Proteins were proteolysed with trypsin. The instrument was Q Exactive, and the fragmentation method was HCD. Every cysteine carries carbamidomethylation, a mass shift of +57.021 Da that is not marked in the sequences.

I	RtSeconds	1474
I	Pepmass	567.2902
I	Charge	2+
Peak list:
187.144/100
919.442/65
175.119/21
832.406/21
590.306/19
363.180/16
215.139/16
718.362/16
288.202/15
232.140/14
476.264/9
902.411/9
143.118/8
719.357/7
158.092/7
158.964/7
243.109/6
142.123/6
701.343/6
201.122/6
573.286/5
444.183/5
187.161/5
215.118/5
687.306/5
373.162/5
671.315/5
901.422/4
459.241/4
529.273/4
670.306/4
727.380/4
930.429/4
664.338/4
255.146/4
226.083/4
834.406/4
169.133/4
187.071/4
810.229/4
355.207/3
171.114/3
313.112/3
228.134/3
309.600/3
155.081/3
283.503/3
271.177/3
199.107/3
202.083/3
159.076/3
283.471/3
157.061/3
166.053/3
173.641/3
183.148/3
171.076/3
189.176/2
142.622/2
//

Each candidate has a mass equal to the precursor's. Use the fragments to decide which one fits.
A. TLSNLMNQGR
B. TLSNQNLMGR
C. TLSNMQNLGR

TLSNQNLMGR (B). b and y ions matched: 6 for A, 9 for B and 6 for C.

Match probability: 99%
Fragment matches:
y1 175.119
y2 232.140
y3 363.180
y4 476.264
y5 590.306
y6 718.362
y7 832.406
y8 919.442
b2 215.139
y1-17 158.092
y4-17 459.241
y5-17 573.286
y6-17 701.343
y8-18 901.422
y8-17 902.411
a2 187.144
int LS 201.122
int SN 202.083
int NL 228.134
int NQ 243.109
int SNQN 444.183